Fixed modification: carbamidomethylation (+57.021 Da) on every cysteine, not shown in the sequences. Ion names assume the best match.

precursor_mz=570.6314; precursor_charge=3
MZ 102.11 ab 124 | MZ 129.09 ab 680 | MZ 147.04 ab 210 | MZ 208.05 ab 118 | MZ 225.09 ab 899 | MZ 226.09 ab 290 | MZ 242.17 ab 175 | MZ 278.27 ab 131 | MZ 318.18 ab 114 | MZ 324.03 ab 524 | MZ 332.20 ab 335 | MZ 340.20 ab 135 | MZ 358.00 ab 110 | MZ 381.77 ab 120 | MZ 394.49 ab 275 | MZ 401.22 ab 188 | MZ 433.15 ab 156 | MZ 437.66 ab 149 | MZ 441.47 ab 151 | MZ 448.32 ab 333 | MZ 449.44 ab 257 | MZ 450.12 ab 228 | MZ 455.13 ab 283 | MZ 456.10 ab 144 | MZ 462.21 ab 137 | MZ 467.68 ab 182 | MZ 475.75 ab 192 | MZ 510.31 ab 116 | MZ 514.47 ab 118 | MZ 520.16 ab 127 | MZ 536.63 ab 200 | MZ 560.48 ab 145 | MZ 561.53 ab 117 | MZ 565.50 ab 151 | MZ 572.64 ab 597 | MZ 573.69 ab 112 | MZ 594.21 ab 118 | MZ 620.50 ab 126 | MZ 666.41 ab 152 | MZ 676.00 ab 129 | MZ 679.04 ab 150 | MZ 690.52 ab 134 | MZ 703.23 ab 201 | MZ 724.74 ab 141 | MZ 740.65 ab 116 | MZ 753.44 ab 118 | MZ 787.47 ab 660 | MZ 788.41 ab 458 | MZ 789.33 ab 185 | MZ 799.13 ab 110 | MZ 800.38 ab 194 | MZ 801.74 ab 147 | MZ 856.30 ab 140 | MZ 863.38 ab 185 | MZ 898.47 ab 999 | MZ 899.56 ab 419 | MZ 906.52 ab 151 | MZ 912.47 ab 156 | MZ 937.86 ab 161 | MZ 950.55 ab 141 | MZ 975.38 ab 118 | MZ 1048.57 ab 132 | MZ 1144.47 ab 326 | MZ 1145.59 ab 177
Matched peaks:
y1 +K: 147.04
y2 +M: 278.27
y7: 690.52
y8 +P: 787.47
y8^2+: 394.49
y9 +Y: 950.55
y9^2+: 475.75
y11 +PP: 1144.47
y11^2+: 572.64
b2 +SH: 225.09
b3 +V: 324.03
b6^2+ +NKP: 332.20
b8^2+ +PY: 462.21
y1-H2O: 129.09
y11 M+1: 1145.59
Likeliest peptide: SHVNKPPYPALGGNMK, probability 99%
Modifications: none | Elemental formula: C76H120N22O21S | Precursor mass error: +0.3 ppm | Source protein: Plastin-1 (PLS1, Q14651) | Residues: 441-456 | Protein's organism: Homo sapiens | Neutral mass: 1708.872 Da | Order not fixed by the main ion series: S1-H2, N4-K5, A10-N14

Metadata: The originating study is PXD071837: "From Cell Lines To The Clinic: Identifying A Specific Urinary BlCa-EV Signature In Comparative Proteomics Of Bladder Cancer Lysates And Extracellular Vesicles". Sample species: Homo sapiens. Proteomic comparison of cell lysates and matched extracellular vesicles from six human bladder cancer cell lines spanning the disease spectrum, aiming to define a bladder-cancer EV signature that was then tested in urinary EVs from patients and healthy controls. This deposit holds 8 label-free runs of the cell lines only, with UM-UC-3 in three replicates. Proteins were subjected to digestion with trypsin. Fragmentation: HCD; instrument: Orbitrap Eclipse. Fragment m/z values are accurate only to about 0.5.